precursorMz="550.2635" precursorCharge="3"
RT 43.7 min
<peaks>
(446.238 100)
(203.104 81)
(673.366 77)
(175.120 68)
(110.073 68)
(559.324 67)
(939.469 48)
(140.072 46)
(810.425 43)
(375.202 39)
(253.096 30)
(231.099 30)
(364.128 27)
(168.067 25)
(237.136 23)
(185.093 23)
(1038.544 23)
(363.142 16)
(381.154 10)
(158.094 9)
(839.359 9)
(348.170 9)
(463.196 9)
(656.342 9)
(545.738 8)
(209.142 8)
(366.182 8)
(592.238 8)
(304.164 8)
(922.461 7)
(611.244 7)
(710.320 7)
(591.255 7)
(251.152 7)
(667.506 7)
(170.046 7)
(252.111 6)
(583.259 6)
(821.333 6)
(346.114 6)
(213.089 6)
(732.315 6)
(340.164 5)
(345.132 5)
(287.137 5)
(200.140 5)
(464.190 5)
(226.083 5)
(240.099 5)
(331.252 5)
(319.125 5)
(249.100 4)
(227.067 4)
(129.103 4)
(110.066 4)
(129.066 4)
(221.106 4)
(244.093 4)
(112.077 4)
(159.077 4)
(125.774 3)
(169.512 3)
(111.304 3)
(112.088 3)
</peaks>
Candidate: TEQDHVEHNLAAER, secure, 99%
Modified residues: none; Molecular formula: C67H105N23O26; Monoisotopic mass: 1647.7601 Da; Share of listed intensity explained: 74%; Cleavages seen: 10 of 13; Species: Homo sapiens; Precursor neutral mass: 1647.769 Da; Stretches of unproven order: T1-E2, Q3-H5
Fragment matches: H immonium (110.073), R-NH3 immonium (112.088), y1-NH3 (158.094), y1 (175.120), a2 (203.104), int(HV-CO) (209.142), b2-H2O (213.089), b2 (231.099), int(HV) (237.136), int(QD) (244.093), int(HN) (252.111), int(DH) (253.096), y2-NH3 (287.137), y2 (304.164), int(HVE-H2O) (348.170), int(HVE) (366.182), y3 (375.202), int(QDH) (381.154), y4 (446.238), b9^2 (545.738), y5 (559.324), b5 (611.244), y6-NH3 (656.342), y6 (673.366), b6 (710.320), y7 (810.425), b7 (839.359), y8 (939.469), y9 (1038.544)

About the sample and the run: Species sampled: Homo sapiens. Fragmented using HCD.